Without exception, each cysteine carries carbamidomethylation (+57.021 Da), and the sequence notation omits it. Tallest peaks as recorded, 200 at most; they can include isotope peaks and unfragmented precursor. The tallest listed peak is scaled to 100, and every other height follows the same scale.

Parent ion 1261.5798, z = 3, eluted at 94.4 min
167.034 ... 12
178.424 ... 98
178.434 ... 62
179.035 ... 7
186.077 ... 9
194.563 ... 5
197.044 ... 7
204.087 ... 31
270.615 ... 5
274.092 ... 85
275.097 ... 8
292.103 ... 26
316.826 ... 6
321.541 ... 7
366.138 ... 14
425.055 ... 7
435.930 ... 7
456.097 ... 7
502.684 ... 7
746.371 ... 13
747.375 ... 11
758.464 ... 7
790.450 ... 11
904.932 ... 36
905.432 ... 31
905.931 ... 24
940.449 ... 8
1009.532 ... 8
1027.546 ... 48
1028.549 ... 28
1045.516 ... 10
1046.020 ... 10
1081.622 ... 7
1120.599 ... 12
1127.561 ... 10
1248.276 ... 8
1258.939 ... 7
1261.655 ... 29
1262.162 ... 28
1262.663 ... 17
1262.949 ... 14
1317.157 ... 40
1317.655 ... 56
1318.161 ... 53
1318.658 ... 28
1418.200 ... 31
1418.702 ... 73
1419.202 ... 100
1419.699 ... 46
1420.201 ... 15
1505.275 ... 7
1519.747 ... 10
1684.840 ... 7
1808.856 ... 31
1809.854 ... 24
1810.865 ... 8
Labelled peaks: nothing assigned
Plausible peptides: not identified

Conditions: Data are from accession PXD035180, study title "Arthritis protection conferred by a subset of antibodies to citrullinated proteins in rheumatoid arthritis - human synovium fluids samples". Organism(s): Homo sapiens. Sample details: material: synovial fluid, immunoprecipitated; clinical group: rheumatoid arthritis. The sample was digested using trypsin. Peptides were fragmented with HCD and the spectra were recorded on Orbitrap Fusion Lumos.